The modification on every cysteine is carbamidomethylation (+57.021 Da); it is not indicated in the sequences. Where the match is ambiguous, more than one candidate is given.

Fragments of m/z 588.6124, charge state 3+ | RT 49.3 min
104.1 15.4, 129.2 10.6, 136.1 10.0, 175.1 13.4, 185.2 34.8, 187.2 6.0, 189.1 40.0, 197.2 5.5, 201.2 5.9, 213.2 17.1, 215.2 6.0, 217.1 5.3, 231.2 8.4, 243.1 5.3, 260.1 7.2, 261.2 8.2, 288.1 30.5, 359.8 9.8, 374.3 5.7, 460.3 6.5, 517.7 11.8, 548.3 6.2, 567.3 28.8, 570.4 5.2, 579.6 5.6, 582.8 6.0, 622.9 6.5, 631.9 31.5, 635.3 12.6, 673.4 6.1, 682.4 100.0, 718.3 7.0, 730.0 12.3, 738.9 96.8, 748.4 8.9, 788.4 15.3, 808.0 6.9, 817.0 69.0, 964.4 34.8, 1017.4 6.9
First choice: MGVLTEVSNDEERER, probability 99%
Modifications: none | Chemical formula: C70H118N22O29S | Calculated mass: 1762.8156 Da | Precursor mass error: -0.1 ppm | Backbone bonds with an ion: 10 of 14 | Neutral mass: 1762.815 Da | Order taken from the database: S8-D10, R13-E14
Explained peaks: y_1 175.1; y_3 460.3; y_5 718.3; y_5++ 359.8; y_8++ 517.7; y_9++ 567.3; y_10++ 631.9; y_11++ 682.4; y_12++ 738.9; y_13++ 788.4; y_14++ 817.0; b_2 189.1; b_3 288.1; y_8-NH3 1017.4; y_10-H2O++ 622.9; y_11-H2O++ 673.4; y_14-H2O++ 808.0; a_3 260.1; precursor-H2O+++ 582.8; immonium M 104.1

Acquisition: Source species: Salmonella phage SPN3US. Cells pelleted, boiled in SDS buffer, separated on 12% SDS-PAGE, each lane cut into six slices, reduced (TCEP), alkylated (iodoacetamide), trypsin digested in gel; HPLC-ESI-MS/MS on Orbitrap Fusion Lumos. Conditions of this sample: material: cells; medium: M9CA medium with glucose. Digestion protease: trypsin. The instrument was Orbitrap Fusion Lumos. Fragments were measured at unit resolution, so match them within 0.5 m/z.